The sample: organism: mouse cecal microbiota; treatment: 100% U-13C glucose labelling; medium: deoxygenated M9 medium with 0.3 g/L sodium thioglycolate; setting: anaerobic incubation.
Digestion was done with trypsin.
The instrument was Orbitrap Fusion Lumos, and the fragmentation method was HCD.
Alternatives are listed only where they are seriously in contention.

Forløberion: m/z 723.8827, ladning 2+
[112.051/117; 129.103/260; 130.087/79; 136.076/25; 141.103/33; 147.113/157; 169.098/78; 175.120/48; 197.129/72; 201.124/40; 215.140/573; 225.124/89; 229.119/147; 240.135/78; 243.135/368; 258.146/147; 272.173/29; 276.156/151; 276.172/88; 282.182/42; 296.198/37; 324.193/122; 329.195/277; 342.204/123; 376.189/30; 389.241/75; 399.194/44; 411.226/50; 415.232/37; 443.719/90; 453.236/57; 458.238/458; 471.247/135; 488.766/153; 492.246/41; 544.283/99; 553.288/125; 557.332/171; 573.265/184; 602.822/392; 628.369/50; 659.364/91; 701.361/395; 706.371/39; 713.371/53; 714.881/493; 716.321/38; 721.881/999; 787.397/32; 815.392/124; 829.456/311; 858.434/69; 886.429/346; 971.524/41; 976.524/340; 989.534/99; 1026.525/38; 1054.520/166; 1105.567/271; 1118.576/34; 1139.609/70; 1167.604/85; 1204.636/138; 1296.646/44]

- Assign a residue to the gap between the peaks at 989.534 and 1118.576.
  gap=129.042; residue=glutamate (E); residue mass=129.043

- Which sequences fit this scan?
  EIVEFKKDEGPR (confident)

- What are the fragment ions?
  175.12 -> y1+; 201.12 -> int(VE-CO); 215.14 -> a2+; 225.12 -> b2-H2O+; 229.12 -> int(VE); 243.14 -> b2+; 272.17 -> y2+; 276.17 -> int(FK); 324.19 -> b3-H2O+; 329.20 -> y3+; 342.20 -> b3+; 376.19 -> int(VEF); 415.23 -> y7++; 453.24 -> b4-H2O+; 458.24 -> y4+; 471.25 -> b4+; 488.77 -> y8++; 544.28 -> y9-H2O++; 553.29 -> y9++; 573.27 -> y5+; 602.82 -> y10++; 659.36 -> y11++; 701.36 -> y6+; 714.88 -> precursor-H2O++; 829.46 -> y7+; 971.52 -> b8-H2O+; 976.52 -> y8+; 989.53 -> b8+; 1105.57 -> y9+; 1118.58 -> b9+; 1204.64 -> y10+

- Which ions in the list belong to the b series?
  b2, b3, b4, b8 and b9.

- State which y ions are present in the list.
  y1, y2, y3, y4, y5, y6, y7, y8, y9, y10 and y11.

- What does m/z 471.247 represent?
  The ion b4+ gives the peak at m/z 471.247; it corresponds to the first 4 residues (EIVE), charge 1+.